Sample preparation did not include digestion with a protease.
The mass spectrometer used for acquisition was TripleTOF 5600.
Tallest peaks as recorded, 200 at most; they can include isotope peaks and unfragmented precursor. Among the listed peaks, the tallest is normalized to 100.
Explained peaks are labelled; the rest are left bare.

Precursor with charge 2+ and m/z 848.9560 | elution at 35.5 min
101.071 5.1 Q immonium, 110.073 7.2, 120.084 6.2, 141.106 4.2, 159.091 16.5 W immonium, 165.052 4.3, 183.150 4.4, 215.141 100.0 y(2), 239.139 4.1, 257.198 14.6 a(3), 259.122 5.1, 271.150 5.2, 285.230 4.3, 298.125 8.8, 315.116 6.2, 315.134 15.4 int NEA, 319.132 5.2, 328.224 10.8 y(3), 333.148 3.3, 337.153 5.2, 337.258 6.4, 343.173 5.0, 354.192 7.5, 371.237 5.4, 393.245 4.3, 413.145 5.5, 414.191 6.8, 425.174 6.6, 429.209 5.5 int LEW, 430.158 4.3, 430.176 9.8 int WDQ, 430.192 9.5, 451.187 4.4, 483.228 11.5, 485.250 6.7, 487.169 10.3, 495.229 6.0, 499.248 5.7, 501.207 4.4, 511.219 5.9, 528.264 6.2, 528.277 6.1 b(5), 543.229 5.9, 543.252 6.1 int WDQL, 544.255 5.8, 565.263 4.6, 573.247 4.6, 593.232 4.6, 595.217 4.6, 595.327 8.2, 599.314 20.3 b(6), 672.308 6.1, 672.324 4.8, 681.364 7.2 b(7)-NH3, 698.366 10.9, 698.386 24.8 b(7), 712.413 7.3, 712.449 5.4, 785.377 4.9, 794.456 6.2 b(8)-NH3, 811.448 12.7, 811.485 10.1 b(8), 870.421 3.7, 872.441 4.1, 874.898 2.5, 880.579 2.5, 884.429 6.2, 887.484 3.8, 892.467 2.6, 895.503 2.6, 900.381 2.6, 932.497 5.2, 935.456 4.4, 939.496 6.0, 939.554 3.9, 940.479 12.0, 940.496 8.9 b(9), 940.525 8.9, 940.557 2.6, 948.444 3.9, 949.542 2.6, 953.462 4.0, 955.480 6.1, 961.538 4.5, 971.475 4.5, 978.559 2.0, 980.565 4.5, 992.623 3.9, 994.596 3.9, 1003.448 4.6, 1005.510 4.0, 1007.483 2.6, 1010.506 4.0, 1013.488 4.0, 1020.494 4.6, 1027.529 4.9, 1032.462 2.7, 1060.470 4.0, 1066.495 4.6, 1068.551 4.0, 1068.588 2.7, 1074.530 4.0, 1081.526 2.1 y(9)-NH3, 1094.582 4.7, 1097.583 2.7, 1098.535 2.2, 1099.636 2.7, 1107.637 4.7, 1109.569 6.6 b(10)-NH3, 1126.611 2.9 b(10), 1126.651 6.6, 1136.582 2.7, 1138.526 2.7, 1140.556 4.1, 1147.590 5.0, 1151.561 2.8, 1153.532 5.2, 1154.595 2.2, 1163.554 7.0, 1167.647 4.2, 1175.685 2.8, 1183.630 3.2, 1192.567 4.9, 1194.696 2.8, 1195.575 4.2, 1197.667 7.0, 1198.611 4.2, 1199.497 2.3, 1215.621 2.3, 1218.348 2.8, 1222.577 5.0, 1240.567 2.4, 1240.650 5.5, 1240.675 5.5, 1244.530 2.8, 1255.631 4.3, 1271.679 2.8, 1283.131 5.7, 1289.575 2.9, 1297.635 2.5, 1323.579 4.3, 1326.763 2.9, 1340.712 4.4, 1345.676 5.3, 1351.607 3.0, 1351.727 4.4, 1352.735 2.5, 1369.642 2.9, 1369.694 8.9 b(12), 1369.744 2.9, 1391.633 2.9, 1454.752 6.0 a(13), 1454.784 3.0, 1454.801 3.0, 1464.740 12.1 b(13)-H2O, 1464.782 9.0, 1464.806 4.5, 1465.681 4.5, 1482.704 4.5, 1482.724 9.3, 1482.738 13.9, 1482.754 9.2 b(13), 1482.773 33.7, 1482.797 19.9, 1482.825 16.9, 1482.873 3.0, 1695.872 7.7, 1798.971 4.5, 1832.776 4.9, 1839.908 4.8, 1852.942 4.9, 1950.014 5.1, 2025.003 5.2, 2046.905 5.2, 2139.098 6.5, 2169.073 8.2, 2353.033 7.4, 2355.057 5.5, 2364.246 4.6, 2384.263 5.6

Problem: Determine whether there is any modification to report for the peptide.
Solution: No reportable modification.

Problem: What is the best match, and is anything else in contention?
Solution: VGKNEAVLEWDQLPV 99%

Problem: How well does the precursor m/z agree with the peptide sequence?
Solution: The calculated m/z is 848.9489, so the error is +8.4 ppm.

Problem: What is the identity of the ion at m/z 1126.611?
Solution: You are looking at b(10) at m/z 1126.611, which corresponds to the first 10 residues (VGKNEAVLEW), charge 1+.

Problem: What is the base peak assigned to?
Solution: Assignment for m/z 215.141: y(2), i.e. the last 2 residues (PV), charge 1+.

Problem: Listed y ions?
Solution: y2 and y3.